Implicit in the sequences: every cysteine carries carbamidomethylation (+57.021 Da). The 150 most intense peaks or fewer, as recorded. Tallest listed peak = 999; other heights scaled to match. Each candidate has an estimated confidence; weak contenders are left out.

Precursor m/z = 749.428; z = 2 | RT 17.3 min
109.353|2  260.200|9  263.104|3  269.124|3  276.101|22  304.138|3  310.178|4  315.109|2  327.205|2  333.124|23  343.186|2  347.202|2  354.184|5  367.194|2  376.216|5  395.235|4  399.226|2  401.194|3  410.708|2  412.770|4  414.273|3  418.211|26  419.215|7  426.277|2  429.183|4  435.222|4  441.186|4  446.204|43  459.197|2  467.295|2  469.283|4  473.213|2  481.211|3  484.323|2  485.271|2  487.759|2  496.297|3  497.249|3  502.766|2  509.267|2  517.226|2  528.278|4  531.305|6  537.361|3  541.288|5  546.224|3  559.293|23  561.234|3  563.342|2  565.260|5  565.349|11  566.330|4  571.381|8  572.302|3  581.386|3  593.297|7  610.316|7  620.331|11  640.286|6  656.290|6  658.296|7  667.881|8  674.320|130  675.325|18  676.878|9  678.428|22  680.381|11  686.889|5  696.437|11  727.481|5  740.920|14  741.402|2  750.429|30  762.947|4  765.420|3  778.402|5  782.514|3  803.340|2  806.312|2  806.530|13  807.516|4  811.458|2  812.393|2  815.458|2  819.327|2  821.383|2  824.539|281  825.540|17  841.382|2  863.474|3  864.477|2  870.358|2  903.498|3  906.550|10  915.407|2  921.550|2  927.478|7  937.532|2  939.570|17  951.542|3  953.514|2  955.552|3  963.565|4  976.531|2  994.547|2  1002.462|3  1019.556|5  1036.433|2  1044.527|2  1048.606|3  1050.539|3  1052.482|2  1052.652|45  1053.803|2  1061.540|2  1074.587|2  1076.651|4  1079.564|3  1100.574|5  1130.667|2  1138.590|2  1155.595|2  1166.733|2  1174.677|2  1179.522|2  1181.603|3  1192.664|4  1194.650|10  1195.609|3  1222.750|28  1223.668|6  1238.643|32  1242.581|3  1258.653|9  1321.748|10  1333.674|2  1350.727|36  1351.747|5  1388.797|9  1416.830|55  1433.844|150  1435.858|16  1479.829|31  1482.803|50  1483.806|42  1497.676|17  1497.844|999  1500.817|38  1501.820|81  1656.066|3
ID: M(ox)QGILDPRPTIIK
ID confidence: confident, 99%
Mods: oxidation on M1; Chemical formula: C66H116N18O19S; Calculated monoisotopic mass: 1496.8385 Da; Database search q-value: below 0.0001; Residues whose order the peaks leave open: M1-Q2, P9-I11
Annotated peaks:
y2: 260.200
b3-CH4SO: 269.124
b2: 276.101
b3-H2O: 315.109
b3: 333.124
internal GILD: 399.226
y7++: 412.770
a4: 418.211
a4 M+1: 419.215
b4-NH3: 429.183
b4: 446.204
b5-H2O: 541.288
b5: 559.293
internal PRPTI: 565.349
y5: 571.381
b6: 674.320
b6 M+1: 675.325
internal PRPTII: 678.428
y6: 727.481
p-NH3++: 740.920
y7-H2O: 806.530
y7-NH3: 807.516
y7: 824.539
y7 M+1: 825.540
b8-CH4SO: 863.474
b8-CH4SO M+1: 864.477
y8-H2O: 921.550
b8: 927.478
y8: 939.570
y9: 1052.652
y11: 1222.750
b11: 1238.643
b12: 1351.747
p: 1497.844

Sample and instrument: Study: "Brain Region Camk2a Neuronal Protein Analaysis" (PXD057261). The sample was sourced from Mus musculus. Camk2a+ excitatory neurons in mice were labelled in vivo with a cell-type-specific BONCAT tool (mutant PheRS expressed under Camk2a-Cre), brain regions were dissected, and labelled nascent proteins were enriched and analysed by LC-MS. These runs compare cortex from a BONCAT transgenic mouse with a wild-type background control to identify labelled neuronal proteins. Sample details: extract: BONCAT-labelled protein enrichment (DBCO beads). Digestion protease: trypsin. The instrument used was timsTOF Pro.